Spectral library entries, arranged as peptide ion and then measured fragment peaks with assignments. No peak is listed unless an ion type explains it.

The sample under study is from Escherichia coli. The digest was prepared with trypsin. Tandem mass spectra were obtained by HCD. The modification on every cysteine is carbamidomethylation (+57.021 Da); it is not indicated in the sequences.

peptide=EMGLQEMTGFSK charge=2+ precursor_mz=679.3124
	233.10 : 733 "a2"
	234.15 : 481 "y2"
	243.08 : 495 "b2-18"
	261.09 : 181 "b2"
	299.17 : 145 "internal GLQ"
	300.10 : 172 "b3-18"
	318.11 : 310 "b3"
	381.21 : 168 "y3"
	413.18 : 182 "b4-18"
	428.22 : 153 "internal GLQE"
	438.24 : 466 "y4"
	455.21 : 203 "y8-18^2"
	539.28 : 698 "y5"
	670.32 : 790 "y6"
	781.36 : 212 "y7-18"
	799.36 : 999 "y7"
	909.42 : 388 "y8-18"
	910.40 : 969 "y8-17"
	927.42 : 981 "y8"
	1040.51 : 148 "y9"
	1097.53 : 974 "y10"
Confidence in the match: almost certain

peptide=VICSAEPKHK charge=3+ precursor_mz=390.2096
	185.16 : 999 "a2"
	213.16 : 151 "b2"
	255.16 : 110 "y4^2"
	266.16 : 185 "y2-18"
	284.17 : 243 "y2"
	398.72 : 68 "y7^2"
	469.73 : 265 "y8-18^2"
	478.73 : 645 "y8^2"
	491.31 : 126 "y4-18"
	509.32 : 535 "y4"
	535.27 : 148 "y9^2"
	620.36 : 94 "y5-18"
	638.36 : 86 "y5"
	691.39 : 66 "y6-18"
	709.40 : 306 "y6"
	778.42 : 81 "y7-18"
	796.43 : 418 "y7"
	956.46 : 114 "y8"
Confidence in the match: almost certain